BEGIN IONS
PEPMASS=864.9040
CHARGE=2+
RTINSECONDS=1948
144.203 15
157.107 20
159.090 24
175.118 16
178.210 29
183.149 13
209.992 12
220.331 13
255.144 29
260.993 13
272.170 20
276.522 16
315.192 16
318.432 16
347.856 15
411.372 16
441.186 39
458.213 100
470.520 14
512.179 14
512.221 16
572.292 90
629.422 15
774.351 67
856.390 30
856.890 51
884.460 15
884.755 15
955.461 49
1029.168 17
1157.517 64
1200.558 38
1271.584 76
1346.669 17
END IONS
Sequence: RWDAPITDSDNWPR
Chance of being right: 99%
Elemental formula: C76H109N23O24
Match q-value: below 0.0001
From protein: DNA polymerase III subunit alpha (Fjoh_1310, A5FKC9)
Position in protein: 15-28
Precursor neutral mass: 1727.793 Da
Peak assignments:
mz,ion
157.107,y1-H2O
159.090,immonium W
175.118,y1
255.144,y2-NH3
272.170,y2
315.192,a2
441.186,b3-NH3
458.213,b3
512.221,b4-NH3
572.292,y4
774.351,y6
856.390,prec-NH3++
856.890,prec-NH3++ 13C
955.461,b8
1157.517,b10
1200.558,y10

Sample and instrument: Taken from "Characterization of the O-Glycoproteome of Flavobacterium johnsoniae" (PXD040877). Organism of origin: Flavobacterium johnsoniae UW101. Conditions of this sample: strain: UW101; material: soluble fraction; extract: SDS-PAGE gel bands, trypsin digest. Digestion protease: trypsin. MS instrument: Orbitrap Fusion Lumos.